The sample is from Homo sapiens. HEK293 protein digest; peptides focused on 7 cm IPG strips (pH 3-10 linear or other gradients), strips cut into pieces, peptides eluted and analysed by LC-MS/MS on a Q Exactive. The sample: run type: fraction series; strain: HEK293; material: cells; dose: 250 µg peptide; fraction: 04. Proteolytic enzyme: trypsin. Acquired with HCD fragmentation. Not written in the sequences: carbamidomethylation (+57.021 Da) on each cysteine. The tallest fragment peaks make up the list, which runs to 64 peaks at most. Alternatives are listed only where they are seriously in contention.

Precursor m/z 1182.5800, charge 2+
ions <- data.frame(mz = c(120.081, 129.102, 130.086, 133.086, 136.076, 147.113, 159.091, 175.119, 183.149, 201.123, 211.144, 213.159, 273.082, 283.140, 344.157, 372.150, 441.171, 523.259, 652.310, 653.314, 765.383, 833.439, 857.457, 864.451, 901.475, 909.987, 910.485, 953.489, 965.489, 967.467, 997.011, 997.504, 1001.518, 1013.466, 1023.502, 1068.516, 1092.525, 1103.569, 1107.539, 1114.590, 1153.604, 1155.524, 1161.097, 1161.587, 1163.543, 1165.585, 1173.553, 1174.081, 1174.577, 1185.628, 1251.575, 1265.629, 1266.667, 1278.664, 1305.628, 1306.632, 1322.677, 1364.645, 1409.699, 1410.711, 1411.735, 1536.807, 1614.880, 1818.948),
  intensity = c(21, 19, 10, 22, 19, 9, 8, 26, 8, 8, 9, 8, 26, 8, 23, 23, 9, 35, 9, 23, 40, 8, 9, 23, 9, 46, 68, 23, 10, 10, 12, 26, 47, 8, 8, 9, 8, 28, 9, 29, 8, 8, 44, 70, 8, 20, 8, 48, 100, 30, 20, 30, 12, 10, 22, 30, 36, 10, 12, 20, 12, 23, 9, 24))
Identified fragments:
mz,ion
175.119,y1
523.259,y5
652.310,y6
765.383,y7
864.451,y8
1001.518,y9
1114.590,y10
1185.628,y11
1322.677,y12
1536.807,y14
1818.948,y18
909.987,y18(2+)
953.489,y19(2+)
997.011,y20(2+)
1103.569,y22(2+)
273.082,b2
372.150,b3
901.475,y18-NH3(2+)
441.171,b4-H2O
1013.466,b21-NH3(2+)
344.157,a3
1174.081,prec-NH3(2+)
213.159,VL internal
283.140,PGGA internal
120.081,Imm-F
910.485,y18(2+) iso1
997.504,y20(2+) iso1
1174.577,prec-NH3(2+) iso1
Match: [Carbamyl]-DNVSSPGGATIHALHVLESGGFR
Reliability: 0.99
Modified residues: carbamylation on the N-terminus | Calculated monoisotopic mass: 2363.1618 Da | Error: -6.9 ppm | Source protein: Pyrroline-5-carboxylate reductase 1, mitochondrial (PYCR1, P32322) | Protein positions: 229-251 | Species: Homo sapiens | Measured neutral mass: 2363.145 Da | Residues the ladder does not order: P6-A9, T10-I11, S19-F22